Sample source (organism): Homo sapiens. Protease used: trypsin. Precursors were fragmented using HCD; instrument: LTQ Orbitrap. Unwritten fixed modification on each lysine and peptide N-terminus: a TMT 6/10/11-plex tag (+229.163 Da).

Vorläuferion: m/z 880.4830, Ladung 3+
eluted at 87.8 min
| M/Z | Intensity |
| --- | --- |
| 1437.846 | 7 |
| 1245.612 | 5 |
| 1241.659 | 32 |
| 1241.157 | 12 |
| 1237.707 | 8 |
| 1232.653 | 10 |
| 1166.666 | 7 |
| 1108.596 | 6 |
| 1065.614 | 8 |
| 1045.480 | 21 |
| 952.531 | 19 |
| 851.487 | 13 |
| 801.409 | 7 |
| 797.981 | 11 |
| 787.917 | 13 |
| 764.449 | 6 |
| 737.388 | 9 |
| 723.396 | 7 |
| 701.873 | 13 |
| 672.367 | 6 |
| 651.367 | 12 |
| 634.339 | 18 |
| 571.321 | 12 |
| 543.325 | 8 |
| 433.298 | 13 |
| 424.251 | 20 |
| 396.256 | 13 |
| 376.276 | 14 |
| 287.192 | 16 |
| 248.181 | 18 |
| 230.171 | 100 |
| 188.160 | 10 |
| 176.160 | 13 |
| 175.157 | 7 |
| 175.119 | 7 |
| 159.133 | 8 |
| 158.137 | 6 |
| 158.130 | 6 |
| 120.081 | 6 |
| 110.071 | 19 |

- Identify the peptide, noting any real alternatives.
  GHFTEEDKATITSLW[Dioxidation]GK
Assignment confidence: fairly high

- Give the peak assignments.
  {"230.171": "tag ion", "1045.480": "b(7)", "424.251": "b(2)", "110.071": "immonium H", "952.531": "y(6)", "634.339": "y(3)-NH3", "287.192": "b(1)", "376.276": "y(1)", "433.298": "y(2)", "396.256": "a(2)", "851.487": "y(5)", "701.873": "b(8) 2+", "787.917": "b(10) 2+", "651.367": "y(3)", "571.321": "b(3)", "797.981": "y(10) 2+", "737.388": "b(9) 2+", "543.325": "a(3)", "1237.707": "y(9)", "1065.614": "y(7)", "1166.666": "y(8)", "801.409": "b(5)", "120.081": "immonium F", "1108.596": "y(15) 2+", "672.367": "b(4)", "764.449": "y(4)"}

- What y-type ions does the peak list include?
  y1, y2, y3, y4, y5, y6, y7, y8, y9, y10 and y15.